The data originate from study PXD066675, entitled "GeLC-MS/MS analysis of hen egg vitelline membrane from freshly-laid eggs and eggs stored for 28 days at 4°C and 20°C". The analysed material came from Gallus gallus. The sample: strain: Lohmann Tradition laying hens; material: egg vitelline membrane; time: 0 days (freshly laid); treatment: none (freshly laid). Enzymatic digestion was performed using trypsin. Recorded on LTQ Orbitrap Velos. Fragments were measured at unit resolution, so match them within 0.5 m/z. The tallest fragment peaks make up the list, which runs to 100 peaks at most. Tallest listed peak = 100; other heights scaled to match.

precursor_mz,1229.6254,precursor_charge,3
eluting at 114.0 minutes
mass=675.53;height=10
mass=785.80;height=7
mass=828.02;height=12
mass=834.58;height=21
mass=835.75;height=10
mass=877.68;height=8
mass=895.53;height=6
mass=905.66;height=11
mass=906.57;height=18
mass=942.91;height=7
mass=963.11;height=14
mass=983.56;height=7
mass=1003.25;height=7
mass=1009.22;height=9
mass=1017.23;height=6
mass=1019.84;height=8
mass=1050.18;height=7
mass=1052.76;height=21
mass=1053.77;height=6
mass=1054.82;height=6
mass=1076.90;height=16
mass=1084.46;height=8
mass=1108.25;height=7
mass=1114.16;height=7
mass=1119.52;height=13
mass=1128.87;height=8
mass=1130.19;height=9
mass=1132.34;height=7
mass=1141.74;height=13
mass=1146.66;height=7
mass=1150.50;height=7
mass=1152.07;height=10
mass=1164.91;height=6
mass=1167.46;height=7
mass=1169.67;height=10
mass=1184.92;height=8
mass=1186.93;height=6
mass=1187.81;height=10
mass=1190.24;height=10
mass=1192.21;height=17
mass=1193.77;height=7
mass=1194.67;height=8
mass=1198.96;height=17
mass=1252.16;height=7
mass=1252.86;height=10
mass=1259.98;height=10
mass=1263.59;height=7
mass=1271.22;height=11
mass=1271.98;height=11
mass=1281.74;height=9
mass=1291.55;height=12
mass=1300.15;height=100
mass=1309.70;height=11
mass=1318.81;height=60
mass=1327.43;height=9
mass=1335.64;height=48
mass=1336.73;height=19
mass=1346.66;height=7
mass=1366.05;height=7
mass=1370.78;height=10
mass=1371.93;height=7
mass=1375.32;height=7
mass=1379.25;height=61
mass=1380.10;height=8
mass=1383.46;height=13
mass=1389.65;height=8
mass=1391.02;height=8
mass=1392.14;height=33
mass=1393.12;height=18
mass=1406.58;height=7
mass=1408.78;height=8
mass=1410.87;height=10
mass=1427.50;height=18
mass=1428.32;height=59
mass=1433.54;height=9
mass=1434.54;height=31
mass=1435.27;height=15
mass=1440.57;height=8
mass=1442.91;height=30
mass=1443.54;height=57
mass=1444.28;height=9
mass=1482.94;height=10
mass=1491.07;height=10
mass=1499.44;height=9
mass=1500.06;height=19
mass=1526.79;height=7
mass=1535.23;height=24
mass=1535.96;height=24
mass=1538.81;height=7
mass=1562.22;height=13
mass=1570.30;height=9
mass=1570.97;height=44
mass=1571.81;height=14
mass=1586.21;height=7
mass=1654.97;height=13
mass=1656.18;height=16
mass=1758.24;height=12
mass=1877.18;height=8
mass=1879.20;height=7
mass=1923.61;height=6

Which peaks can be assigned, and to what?
  834.58 y(7)
  905.66 y(8) +A
  1052.76 y(9) +F
  1252.86 y(11) +TV
  1654.97 y(15)
  828.02 y(15)(2+)
  963.11 y(17)(2+) +NR
  1019.84 y(18)(2+) +L
  1076.90 y(19)(2+) +N
  1271.22 y(22)(2+) +LM[Oxidation]E
  1335.64 y(24)(2+) +AG
  1442.91 y(26)(2+) +QS
  1499.44 y(27)(2+) +I
  1535.23 y(28)(2+) +A
  1570.30 y(29)(2+) +A
  1146.66 b(12)
  1535.96 b(15) +LM[Oxidation]E
  1877.18 b(18) +NLN
  1017.23 b(19)(2+) +R
  1392.14 b(26)(2+)
  1427.50 b(27)(2+) +A
  1482.94 y(13)-H2O
  1132.34 y(20)-H2O(2+)
  1128.87 b(12)-H2O
  1259.98 b(13) or b(24)-H2O(2+)
  835.75 y(7) 13C
  1053.77 y(9) 13C

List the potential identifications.
FSTLVAAIQSAGLM[Oxidation]ENLNRPGTFTVFAPTNEAFR, probability 0.99

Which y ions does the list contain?
y7, y8, y9, y11, y15, y17, y18, y19, y22, y24, y26, y27, y28 and y29.

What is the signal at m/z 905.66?
Assignment for m/z 905.66: y(8), i.e. the last 8 residues (APTNEAFR), charge 1+.